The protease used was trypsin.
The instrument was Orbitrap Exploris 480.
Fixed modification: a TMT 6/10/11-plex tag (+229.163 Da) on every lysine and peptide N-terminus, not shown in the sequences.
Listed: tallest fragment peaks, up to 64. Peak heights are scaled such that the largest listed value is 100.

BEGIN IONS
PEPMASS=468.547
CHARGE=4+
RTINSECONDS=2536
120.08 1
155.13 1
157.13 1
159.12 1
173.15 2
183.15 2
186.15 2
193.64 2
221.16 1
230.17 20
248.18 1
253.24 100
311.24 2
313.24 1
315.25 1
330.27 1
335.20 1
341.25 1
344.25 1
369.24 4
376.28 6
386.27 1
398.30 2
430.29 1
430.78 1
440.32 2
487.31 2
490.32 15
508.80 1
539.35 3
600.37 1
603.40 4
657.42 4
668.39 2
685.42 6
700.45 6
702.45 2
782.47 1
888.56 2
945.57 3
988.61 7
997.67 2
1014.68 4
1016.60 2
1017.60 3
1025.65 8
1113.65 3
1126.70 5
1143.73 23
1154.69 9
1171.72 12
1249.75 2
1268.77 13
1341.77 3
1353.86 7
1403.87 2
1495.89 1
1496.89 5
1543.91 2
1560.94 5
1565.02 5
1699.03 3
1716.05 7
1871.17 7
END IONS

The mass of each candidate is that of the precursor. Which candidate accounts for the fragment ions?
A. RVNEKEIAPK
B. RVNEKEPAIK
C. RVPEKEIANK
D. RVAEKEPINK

It is D, RVAEKEPINK. Looking at matched b and y ions, we get 4 for A, 4 for B, 5 for C and 10 for D.

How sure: 0.99
Ion assignments:
193.64 b1^2
230.17 tag ion
376.28 y1
386.27 b1
490.32 y2
539.35 b3-NH3
603.40 y3
668.39 b4-NH3
685.42 b4
700.45 y4
1025.65 b5-NH3
1143.73 a6
1154.69 b6-NH3
1171.72 b6
1268.77 b7
1495.89 b9
1871.17 precursor